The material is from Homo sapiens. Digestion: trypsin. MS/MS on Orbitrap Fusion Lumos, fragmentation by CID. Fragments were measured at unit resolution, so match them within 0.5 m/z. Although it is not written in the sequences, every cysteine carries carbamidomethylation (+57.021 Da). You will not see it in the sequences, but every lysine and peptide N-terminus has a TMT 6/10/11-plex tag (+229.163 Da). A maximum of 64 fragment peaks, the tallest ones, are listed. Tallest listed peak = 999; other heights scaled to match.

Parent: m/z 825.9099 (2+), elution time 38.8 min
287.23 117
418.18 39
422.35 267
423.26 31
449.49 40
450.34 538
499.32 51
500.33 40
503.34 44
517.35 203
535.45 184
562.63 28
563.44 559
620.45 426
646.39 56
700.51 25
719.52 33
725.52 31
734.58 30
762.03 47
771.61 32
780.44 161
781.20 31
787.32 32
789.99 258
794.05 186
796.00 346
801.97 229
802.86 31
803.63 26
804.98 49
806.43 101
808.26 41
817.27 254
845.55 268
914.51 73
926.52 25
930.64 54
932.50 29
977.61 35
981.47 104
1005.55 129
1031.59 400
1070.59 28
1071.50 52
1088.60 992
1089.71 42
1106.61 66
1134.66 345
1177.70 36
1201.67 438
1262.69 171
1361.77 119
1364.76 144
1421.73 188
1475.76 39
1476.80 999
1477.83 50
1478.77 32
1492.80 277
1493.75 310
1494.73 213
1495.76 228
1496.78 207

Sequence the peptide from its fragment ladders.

The precursor at m/z 825.9099, charge 2+, has a neutral mass of 1649.805 Da.

From a start of water plus a proton (19.018), the y ions read from the C-terminal end:
y 517.35: +498.33 = residues left unassigned
y 646.39: +129.04 = E
y 806.43: +160.04 = C(+57.02)
y 1031.59: +225.16 = possibly P + Q (order not shown)
y 1088.60: +57.01 = G
y 1201.67: +113.07 = L/I
y 1364.76: +163.09 = Y
Step from the final y ion to the whole peptide (MH+): 286.05 = G with the terminal +229.16

b ladder from the N-terminus, baseline proton = 1.007:
b1 287.23: +286.22 = G with the terminal +229.16
b2 450.34: +163.11 = Y
b3 563.44: +113.10 = L/I
b4 620.45: +57.01 = G
b6 845.55: +225.10 = possibly P + Q (order not shown)
b7 1005.55: +160.00 = C(+57.02)
b8 1134.66: +129.11 = E
b9 1262.69: +128.03 = Q
b10 1361.77: +99.08 = V
b11 1476.80: +115.03 = D
What is left from the last b ion to MH+ less water: 156.00 = R

Reading, N- to C-terminus: GYLG<225.10>CEQVDR (unresolved stretches are given as masses). Mass does not tell L from I, so L stands for either.

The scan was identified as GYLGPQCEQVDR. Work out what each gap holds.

225.10 = PQ (calculated 225.111)
The whole peptide comes to 1649.803 Da, against 1649.805 measured.

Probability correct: 99%
Peak assignments: b11 (1476.80), y9 (1088.60), b3 (563.44), b2 (450.34), y10 (1201.67), b4 (620.45), y8 (1031.59), b8 (1134.66), b6 (845.55), a2 (422.35), precursor-H2O^2+ (817.27), y4 (517.35), a3 (535.45), b9 (1262.69), y11 (1364.76), b7 (1005.55), b10 (1361.77), b1 (287.23), y6 (806.43), a8 (1106.61), y5 (646.39), y9-NH3 (1071.50), y4-H2O (499.32), b11 M+1 (1477.83), y9 M+1 (1089.71), a7 (977.61), y9-H2O (1070.59), b5-NH3 (700.51)